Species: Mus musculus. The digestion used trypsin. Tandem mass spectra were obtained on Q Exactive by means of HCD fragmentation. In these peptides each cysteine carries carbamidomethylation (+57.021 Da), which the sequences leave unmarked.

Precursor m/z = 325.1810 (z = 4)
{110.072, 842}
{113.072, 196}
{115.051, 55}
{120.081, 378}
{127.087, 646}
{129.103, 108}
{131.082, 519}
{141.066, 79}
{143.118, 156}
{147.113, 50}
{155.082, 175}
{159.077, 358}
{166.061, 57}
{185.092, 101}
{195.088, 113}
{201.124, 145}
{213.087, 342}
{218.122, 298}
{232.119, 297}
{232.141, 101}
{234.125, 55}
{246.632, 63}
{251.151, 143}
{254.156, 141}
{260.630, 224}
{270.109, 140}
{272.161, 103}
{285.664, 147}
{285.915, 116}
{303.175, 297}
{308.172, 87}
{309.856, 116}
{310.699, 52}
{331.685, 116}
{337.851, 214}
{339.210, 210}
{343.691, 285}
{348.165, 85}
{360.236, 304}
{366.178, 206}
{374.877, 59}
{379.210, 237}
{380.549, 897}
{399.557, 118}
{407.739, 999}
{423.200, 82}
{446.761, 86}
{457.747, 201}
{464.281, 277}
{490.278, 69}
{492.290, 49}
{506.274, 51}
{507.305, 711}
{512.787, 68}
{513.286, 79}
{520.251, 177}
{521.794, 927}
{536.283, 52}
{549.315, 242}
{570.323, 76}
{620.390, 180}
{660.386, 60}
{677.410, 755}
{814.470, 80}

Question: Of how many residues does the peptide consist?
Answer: 12 residues long.

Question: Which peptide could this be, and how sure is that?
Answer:
#1 TGPN(+0.98)LHGLFGRK 99%

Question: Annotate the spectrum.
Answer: 147.113: y1 | 360.236: y3 | 507.305: y4 | 254.156: y4++ | 620.390: y5 | 310.699: y5++ | 677.410: y6 | 339.210: y6++ | 814.470: y7 | 407.739: y7++ | 272.161: y7+++ | 464.281: y8++ | 309.856: y8+++ | 521.794: y9++ | 570.323: y10++ | 380.549: y10+++ | 285.664: y10++++ | 399.557: y11+++ | 159.077: b2 | 129.103: y1-H2O | 490.278: y4-NH3 | 660.386: y6-NH3 | 513.286: y9-NH3++ | 141.066: b2-H2O | 131.082: a2 | 127.087: internal-GP-CO | 155.082: internal-GP | 185.092: internal-PN(+0.98)-CO | 195.088: internal-HG | 213.087: internal-PN(+0.98) | 251.151: internal-LH | 270.109: internal-GPN(+0.98) | 308.172: internal-LHG | 366.178: internal-N(+0.98)LH | 423.200: internal-N(+0.98)LHG | 520.251: internal-PN(+0.98)LHG | 110.072: H immonium | 120.081: F immonium | 285.915: y10++++ isotope